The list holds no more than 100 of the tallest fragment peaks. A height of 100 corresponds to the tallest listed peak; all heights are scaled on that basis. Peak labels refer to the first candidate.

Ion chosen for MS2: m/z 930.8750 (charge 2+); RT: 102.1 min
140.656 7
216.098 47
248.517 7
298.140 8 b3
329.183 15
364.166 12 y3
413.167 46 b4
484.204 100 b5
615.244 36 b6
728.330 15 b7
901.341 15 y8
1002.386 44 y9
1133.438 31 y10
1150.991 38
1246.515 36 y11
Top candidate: (pyro)-QSVDAMLMTGDSYDC(cam)GK
Confidence: near certain
Formula: C75H117N19O30S3
Monoisotopic mass: 1859.7376 Da
Matched intensity: 75%
Backbone bonds with an ion: 8 of 16
Protein: UTP--glucose-1-phosphate uridylyltransferase (galF, P0AAB7)
Residues: 249-265
Order not fixed by the main ion series: Q1-V3, G10-D14, C15-K17

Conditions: Species listed for the study: Escherichia coli and Bacillus subtilis subsp. subtilis 6051-HGW. Benchmark for protein-based stable isotope probing: Escherichia coli and Bacillus subtilis pure cultures were grown to saturation labeling with glucose in which 0 to 10% was replaced by single-carbon labeled 13C2 glucose (eight levels, triplicate cultures). Proteomes were measured to test algorithms estimating 13C content of peptides. Cell pellets lysed in SDS/DTT buffer at 95 °C, FASP tryptic digestion; 400-800 ng peptides on C18 precolumn and 50 cm PepMap C18 column, 140 min gradient, Q Exactive Plus, MS1 resolution 70,000, data-dependent MS/MS. Sample details: strain: K12; material: cells; medium: M9 minimal medium with glucose; treatment: glucose-2-13C labeling; dose: 0% 13C2 glucose (natural abundance). The peptides come from proteins digested with trypsin. Mass spectrometer: Q Exactive Plus. Fragmentation method: HCD.